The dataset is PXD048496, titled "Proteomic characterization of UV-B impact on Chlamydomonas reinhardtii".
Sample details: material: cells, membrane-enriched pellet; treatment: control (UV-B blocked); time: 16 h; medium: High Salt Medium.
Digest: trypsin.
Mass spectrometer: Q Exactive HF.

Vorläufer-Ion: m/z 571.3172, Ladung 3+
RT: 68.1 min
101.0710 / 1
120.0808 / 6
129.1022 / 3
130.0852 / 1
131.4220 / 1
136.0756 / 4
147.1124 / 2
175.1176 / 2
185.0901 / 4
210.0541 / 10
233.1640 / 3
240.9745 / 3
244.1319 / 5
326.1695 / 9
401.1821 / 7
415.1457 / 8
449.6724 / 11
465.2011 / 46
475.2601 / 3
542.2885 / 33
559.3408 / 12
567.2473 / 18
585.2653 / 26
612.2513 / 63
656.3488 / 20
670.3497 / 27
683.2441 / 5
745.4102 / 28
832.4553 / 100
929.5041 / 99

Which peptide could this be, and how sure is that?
{"ANDKIQLPSWVDVVK": "99%"}

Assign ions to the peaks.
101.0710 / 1 imm Q
120.0808 / 6 unknown
129.1022 / 3 y(1)-H2O
130.0852 / 1 y(1)-NH3
131.4220 / 1 unknown
136.0756 / 4 unknown
147.1124 / 2 y(1)
175.1176 / 2 unknown
185.0901 / 4 int(PS)
210.0541 / 10 unknown
233.1640 / 3 unknown
240.9745 / 3 unknown
244.1319 / 5 unknown
326.1695 / 9 unknown
401.1821 / 7 int(WVD)
415.1457 / 8 unknown
449.6724 / 11 unknown
465.2011 / 46 unknown
475.2601 / 3 b(9)-H2O(2+)
542.2885 / 33 b(5)
559.3408 / 12 y(5)
567.2473 / 18 unknown
585.2653 / 26 int(PSWVD)
612.2513 / 63 unknown
656.3488 / 20 unknown
670.3497 / 27 b(6)
683.2441 / 5 unknown
745.4102 / 28 y(6)
832.4553 / 100 y(7)
929.5041 / 99 y(8)

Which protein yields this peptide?
Small ribosomal subunit protein eS19 (CHLRE_02g106600v5, A8I403), residues 27 to 41.